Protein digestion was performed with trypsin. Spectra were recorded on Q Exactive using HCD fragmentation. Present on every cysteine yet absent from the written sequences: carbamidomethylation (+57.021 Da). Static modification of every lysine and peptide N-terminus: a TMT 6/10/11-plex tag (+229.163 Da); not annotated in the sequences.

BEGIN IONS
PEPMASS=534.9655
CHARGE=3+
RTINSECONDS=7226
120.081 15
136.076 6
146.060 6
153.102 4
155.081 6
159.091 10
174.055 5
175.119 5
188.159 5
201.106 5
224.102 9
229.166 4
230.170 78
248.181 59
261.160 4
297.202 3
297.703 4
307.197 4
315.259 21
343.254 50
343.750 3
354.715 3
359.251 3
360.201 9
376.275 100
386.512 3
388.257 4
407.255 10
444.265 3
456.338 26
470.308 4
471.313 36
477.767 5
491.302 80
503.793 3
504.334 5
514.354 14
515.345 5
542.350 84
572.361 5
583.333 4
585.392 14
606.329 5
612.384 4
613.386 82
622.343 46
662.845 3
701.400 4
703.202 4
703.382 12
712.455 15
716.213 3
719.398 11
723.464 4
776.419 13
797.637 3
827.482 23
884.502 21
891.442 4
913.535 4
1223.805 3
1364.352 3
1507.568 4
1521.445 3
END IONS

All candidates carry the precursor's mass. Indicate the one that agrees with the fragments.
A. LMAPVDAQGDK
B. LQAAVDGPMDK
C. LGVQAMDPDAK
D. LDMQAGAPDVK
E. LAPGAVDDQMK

(B)

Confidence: 0.90
Matched peaks: 155.08 (internal GP), 230.17 (whole tag), 315.26 (a1), 343.25 (b1), 359.25 (y1-NH3), 360.20 (y4²⁺), 376.28 (y1), 471.31 (b2), 491.30 (y2), 514.35 (a3), 542.35 (b3), 585.39 (a4), 613.39 (b4), 622.34 (y3), 712.46 (b5), 719.40 (y4), 776.42 (y5), 827.48 (b6), 884.50 (b7), 891.44 (y6)